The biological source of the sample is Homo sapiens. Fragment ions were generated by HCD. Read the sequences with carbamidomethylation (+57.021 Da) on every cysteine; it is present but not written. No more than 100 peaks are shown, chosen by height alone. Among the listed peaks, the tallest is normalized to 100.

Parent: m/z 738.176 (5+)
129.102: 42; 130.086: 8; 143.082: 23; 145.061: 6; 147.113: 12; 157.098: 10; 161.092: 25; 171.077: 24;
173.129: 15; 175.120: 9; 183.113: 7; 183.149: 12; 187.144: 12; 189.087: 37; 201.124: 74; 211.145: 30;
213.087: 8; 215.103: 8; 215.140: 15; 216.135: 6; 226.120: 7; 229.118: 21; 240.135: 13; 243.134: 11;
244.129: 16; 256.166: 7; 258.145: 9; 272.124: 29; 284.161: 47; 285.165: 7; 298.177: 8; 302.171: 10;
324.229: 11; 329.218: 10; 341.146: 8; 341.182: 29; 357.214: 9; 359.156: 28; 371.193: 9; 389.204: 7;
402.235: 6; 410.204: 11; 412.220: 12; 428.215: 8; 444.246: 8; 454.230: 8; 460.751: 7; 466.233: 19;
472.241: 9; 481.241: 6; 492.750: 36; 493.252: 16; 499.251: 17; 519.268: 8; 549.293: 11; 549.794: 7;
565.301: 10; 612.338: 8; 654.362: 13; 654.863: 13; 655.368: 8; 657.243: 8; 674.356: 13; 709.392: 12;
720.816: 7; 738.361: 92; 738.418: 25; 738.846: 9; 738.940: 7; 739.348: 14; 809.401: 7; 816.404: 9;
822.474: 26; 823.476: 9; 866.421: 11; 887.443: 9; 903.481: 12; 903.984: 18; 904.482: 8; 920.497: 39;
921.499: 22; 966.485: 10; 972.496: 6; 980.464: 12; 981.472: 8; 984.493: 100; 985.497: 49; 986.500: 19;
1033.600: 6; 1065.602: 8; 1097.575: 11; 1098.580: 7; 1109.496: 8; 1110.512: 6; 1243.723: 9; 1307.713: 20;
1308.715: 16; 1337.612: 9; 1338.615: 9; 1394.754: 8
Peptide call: STLSGVDLENGTCSHPLIPDKASPLLPANHVTM(+15.99)AK (prob. 99%)
Mods: oxidation on M33 | Calculated mass: 3685.8444 Da | Share of listed intensity explained: 72% | Bonds covered: 13 of 34 | From protein: Isoleucine--tRNA ligase, mitochondrial (IARS2, Q9NSE4) | Protein positions: 352-386 | Organism: Homo sapiens | Order taken from the database: S1-T2, G5-I18, P19-A22, P24-L25, N29-H30, T32-A34
Peaks accounted for: y9 (984.49) | y2-17 (201.12) | y9 isotope (985.50) | b3-18 (284.16) | y1-18 (129.10) | y9-64 (920.50) | b2 (189.09) | y9^2+ (492.75) | int(PL) (211.15) | int(GVD) (272.12) | int(PDK) (341.18) | int(SGVD) (359.16) | a2 (161.09) | b2-18 (171.08) | y9-64 isotope (921.50) | int(DL) (229.12) | y12 (1307.71) | y9 2nd isotope (986.50) | y4 (466.23) | y17^2+ isotope (903.98) | int(PDKAS) (499.25) | y9^2+ isotope (493.25) | y12 isotope (1308.72) | int(DK) (244.13) | int(TL) (215.14) | int(LSG-18) (240.14) | y12^2+ (654.36) | y12^2+ isotope (654.86) | int(PL-28) (183.15) | y17^2+ (903.48) | int(TL-28) (187.14) | int(PDKA) (412.22) | y1 (147.11) | int(PLI) (324.23) | y10^2+ (549.29) | int(LE) (243.13) | y10 (1097.58) | int(GV) (157.10) | b3 (302.17) | y5 (565.30) | y9-18 (966.49) | b4-18 (371.19) | y12-64 (1243.72) | int(LSG) (258.15) | y7 (816.40) | int(LSGV) (357.21) | y8 (887.44) | y12^2+ 2nd isotope (655.37) | int(SPL) (298.18) | int(PD) (213.09) | y17^2+ 2nd isotope (904.48) | int(PANHV) (519.27) | int(VD) (215.10) | y13 (1394.75) | b5-18 (428.22) | y1-17 (130.09) | b4 (389.20) | y9-64^2+ (460.75) | y10^2+ isotope (549.79) | b3-18 isotope (285.17) | y10 isotope (1098.58) | int(SG) (145.06) | y4-64 (402.24) | int(DK-28) (216.14)